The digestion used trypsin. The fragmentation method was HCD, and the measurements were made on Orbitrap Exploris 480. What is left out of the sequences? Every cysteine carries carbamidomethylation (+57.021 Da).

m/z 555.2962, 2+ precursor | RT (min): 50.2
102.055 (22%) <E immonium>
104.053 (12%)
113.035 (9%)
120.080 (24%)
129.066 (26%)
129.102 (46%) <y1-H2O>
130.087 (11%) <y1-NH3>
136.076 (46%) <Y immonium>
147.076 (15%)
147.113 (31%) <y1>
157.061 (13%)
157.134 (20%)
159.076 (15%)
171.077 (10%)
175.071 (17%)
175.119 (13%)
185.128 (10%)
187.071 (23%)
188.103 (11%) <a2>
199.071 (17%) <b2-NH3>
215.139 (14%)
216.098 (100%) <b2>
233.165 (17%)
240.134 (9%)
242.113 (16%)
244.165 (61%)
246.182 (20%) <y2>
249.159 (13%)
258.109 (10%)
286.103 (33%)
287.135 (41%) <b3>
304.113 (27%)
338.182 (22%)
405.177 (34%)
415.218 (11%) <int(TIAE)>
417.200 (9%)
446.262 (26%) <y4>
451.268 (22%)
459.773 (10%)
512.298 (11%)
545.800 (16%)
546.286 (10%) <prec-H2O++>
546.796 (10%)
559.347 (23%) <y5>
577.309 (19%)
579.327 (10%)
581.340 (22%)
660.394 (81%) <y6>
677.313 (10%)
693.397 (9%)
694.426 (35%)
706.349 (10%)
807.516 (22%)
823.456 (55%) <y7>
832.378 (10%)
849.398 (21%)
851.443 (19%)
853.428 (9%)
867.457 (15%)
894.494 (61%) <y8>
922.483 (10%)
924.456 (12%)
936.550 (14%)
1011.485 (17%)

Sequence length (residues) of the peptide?
Peptide length = 10 residues.

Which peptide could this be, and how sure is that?
TNAYTIAEVK - 99%
Likely also present: SSEILSHIPK, charge 2, m/z 555.81; its peaks: 175.071 = b2 | 244.165 = y2 | 304.113 = b3 | 417.200 = b4 | 581.340 = y5 | 694.426 = y6 | 867.457 = b8 | 936.550 = y8